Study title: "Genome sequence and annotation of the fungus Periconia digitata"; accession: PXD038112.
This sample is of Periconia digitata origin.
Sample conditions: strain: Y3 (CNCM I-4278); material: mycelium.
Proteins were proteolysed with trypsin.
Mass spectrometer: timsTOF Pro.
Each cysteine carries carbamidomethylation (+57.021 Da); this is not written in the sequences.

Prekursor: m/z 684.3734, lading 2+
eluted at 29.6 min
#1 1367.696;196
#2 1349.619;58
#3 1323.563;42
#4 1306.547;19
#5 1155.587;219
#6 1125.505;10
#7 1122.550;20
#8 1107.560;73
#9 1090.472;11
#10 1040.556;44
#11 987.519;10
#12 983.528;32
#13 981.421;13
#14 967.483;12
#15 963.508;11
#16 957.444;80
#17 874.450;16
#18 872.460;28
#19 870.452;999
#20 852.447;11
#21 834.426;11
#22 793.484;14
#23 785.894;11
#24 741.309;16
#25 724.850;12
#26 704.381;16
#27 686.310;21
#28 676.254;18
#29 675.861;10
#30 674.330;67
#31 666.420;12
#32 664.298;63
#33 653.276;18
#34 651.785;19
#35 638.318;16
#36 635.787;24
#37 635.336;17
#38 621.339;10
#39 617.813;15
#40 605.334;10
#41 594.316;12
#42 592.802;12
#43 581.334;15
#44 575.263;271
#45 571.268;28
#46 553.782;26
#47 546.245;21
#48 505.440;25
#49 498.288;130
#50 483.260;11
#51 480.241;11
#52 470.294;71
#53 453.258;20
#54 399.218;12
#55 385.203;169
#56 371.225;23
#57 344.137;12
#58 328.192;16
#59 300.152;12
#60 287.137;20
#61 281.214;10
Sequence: VIDGLPVVPEDSK - 99%
Molecular formula: C61H102N14O21 | Calculated monoisotopic mass: 1366.7344 Da | Precursor mass error: -1.6 ppm | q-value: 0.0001 | Taxon: Periconia digitata | Cleavage: one end was not made by the enzyme | Order not fixed by the main ion series: V1-I2, P6-V7, P9-K13
Labelled peaks:
  870.452 y8
  575.263 y5
  1155.587 y11
  385.203 b4
  498.288 b5
  470.294 a5
  674.330 y6
  1040.556 y10
  983.528 y9
  328.192 b3
  793.484 b8
  399.218 internal-IDGL
  852.447 y8-H2O
  483.260 y9-H2O++
  675.861 precursor-NH3++